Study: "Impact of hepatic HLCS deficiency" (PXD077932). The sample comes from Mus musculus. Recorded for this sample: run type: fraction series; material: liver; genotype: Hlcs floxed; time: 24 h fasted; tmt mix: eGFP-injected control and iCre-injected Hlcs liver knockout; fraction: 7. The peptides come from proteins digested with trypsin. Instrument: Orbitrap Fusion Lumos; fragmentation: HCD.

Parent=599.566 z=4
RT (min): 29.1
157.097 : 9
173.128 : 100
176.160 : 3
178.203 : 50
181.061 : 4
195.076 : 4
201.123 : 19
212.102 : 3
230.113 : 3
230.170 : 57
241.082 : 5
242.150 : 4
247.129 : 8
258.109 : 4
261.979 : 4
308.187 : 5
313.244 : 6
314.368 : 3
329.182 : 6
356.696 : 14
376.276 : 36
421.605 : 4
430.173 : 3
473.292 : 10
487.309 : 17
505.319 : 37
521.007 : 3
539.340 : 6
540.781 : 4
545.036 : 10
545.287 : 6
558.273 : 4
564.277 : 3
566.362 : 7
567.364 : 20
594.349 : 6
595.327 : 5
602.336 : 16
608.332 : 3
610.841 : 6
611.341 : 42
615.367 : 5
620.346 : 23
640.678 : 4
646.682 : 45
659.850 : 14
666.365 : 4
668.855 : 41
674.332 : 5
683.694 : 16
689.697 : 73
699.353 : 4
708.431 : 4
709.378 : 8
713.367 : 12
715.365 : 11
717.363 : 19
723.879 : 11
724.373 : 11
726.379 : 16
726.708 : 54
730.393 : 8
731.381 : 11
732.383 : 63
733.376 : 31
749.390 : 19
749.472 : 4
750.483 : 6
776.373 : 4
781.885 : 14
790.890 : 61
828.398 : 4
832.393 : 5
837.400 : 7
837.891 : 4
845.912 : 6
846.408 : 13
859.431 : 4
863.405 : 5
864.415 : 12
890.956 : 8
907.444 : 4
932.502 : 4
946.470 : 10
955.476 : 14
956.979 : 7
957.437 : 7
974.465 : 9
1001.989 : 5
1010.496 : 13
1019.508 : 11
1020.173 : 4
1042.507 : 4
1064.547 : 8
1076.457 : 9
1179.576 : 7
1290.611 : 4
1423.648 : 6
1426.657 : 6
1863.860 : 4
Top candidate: SLQEK[TMT6plex]DEDK[TMT6plex]DEDEK[TMT6plex]
ID confidence: 0.99
Runners-up: n/a
PTMs: a TMT 6/10/11-plex tag on K5, a TMT 6/10/11-plex tag on K9 and a TMT 6/10/11-plex tag on K14
Monoisotopic mass: 2394.2371 Da
Share of listed intensity explained: 61%
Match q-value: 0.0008
From protein: Ubiquitin-protein ligase E3A (Ube3a, O08759)
Protein positions: 175-188
Neutral mass: 2394.235 Da
Explained peaks: a2 at 173.128, b2 at 201.123, int QE-28 at 230.113, tag ion at 230.170, int LQ at 242.150, int QE at 258.109, b3 at 329.182, y1 at 376.276, int K[TMT6plex]D at 473.292, y2-18 at 487.309, y2 at 505.319, y3-18 at 602.336, y6^2 at 611.341, int QEK[TMT6plex] at 615.367, y3 at 620.346, y10^3 at 646.682, y7-18^2 at 659.850, y7^2 at 668.855, y11^3 at 689.697, int K[TMT6plex]DED at 717.363, y8-18^2 at 724.373, int QEK[TMT6plex]D at 730.393, y4-18 at 731.381, y12^3 at 732.383, y8^2 at 733.376, y4 at 749.390, y9-18^2 at 781.885, y9^2 at 790.890, y5-18 at 846.408, y5 at 864.415, b13-17^2 at 1001.989, b13^2 at 1010.496